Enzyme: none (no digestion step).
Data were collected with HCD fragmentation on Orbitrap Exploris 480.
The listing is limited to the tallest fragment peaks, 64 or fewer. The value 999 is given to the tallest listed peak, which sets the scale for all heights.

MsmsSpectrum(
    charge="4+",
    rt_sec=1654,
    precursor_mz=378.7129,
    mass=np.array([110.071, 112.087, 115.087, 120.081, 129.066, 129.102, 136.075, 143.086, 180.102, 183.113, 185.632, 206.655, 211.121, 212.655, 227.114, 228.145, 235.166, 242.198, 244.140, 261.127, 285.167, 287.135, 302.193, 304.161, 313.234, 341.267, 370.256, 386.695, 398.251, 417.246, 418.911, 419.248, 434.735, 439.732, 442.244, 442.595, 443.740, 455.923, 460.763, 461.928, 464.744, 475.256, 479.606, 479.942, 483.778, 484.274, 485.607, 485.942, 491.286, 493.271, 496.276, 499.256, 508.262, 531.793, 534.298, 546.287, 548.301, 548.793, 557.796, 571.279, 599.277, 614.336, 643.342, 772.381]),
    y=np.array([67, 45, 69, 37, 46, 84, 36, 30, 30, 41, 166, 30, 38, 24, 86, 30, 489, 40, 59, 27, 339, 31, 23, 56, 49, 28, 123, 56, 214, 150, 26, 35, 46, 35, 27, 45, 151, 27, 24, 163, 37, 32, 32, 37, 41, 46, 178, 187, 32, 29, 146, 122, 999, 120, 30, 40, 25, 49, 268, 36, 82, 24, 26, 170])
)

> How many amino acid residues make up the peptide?
Peptide length = 13 residues.

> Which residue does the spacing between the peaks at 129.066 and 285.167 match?
Observed difference: 156.101. Matching residue: arginine (R). Residue mass: 156.101.

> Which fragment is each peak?
y2 +RE = 304.161, y3 +L = 417.246, y4 +E = 546.287, y6 +PE = 772.381, y6²⁺ = 386.695, y7²⁺ +R = 464.744, y8²⁺ +S = 508.262, y9²⁺ +V = 557.796, y10²⁺ +I = 614.336, y11³⁺ +R = 461.928, y12³⁺ +A = 485.607, b2 +GA = 129.066, b3 +R = 285.167, b3²⁺ = 143.086, b4 +I = 398.251, b9²⁺ = 483.778, b10²⁺ +E = 548.301, y2-NH3 = 287.135, y8-H2O²⁺ = 499.256, y9-H2O²⁺ = 548.793, a4 = 370.256, internal AR = 228.145, internal SR = 244.140, imm R-NH3 = 112.087, y12³⁺+i = 485.942

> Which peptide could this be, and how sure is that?
GARIVSRPEELRE [secure, 99%]